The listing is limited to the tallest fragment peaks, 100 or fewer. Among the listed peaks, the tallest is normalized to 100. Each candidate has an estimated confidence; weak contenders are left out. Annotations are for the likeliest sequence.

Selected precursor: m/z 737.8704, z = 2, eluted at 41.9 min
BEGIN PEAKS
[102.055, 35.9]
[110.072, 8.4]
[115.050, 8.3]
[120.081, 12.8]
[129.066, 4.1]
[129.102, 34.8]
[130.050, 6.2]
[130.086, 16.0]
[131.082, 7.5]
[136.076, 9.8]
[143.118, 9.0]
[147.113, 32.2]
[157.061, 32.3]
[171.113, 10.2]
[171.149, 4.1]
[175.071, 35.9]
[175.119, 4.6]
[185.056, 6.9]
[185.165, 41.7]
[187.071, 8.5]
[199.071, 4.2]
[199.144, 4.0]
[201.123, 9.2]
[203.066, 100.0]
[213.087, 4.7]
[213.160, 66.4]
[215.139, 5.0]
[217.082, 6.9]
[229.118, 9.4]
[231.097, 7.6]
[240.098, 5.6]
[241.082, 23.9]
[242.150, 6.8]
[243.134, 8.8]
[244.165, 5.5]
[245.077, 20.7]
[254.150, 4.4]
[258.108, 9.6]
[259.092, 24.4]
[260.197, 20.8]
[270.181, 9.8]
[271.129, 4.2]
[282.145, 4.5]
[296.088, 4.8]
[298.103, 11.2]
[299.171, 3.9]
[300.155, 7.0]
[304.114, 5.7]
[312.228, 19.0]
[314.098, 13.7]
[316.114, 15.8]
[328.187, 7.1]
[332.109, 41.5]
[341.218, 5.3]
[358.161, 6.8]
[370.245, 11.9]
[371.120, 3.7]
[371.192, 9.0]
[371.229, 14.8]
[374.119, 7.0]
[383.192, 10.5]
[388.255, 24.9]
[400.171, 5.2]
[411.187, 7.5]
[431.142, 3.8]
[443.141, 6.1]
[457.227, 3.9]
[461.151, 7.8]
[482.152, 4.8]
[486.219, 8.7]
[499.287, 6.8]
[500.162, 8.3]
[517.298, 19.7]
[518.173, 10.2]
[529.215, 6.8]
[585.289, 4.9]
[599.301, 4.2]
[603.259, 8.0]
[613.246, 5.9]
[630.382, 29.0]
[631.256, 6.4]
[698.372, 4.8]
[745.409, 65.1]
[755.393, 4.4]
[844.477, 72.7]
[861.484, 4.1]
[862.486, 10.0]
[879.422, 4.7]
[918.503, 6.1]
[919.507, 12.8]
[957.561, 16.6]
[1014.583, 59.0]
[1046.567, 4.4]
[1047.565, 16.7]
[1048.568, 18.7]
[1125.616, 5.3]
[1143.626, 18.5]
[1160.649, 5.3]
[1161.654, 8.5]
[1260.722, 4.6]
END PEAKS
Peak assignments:
147.113 y1
260.197 y2
388.255 y3
517.298 y4
630.382 y5
745.409 y6
844.477 y7
957.561 y8
1014.583 y9
1143.626 y10
203.066 b2
332.109 b3
461.151 b4
518.173 b5
631.256 b6
129.102 y1-H2O
130.086 y1-NH3
370.245 y3-H2O
371.229 y3-NH3
499.287 y4-H2O
1125.616 y10-H2O
185.056 b2-H2O
314.098 b3-H2O
443.141 b4-H2O
500.162 b5-H2O
613.246 b6-H2O
175.071 a2
304.114 a3
603.259 a6
143.118 int. GL-CO
171.113 int. GL
185.165 int. LV-CO
187.071 int. EG
201.123 int. DL-CO
213.160 int. LV
215.139 int. LE-CO
217.082 int. DE-CO
229.118 int. DL
231.097 int. EE-CO
240.098 int. EQ-H2O
241.082 int. EE-H2O
242.150 int. QL
243.134 int. LE
245.077 int. DE
258.108 int. EQ
259.092 int. EE
270.181 int. GLV
282.145 int. EGL-H2O
298.103 int. EEG-H2O
300.155 int. EGL
316.114 int. EEG
328.187 int. LVD
358.161 int. DLE
371.192 int. LEQ
374.119 int. DEE
431.142 int. DEEG
457.227 int. VDLE
486.219 int. DLEQ
102.055 imm. E
Sequences that fit: {"SDEEGLVDLEQLK": 0.99}
PTMs: none; Formula: C62H103N15O26; Calculated mass: 1473.7199 Da; Backbone bonds with an ion: 11 of 12; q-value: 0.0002; Species: Coprothermobacter proteolyticus; Observed mass: 1473.726 Da

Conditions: The sample: organism: SEM1b microbial consortium (Ruminiclostridium thermocellum, Coprothermobacter proteolyticus, Methanothermobacter thermautotrophicus and others); material: cells from culture; medium: spruce cellulose medium; time: 23 h. Protease: trypsin. MS/MS on Q Exactive, fragmentation by HCD.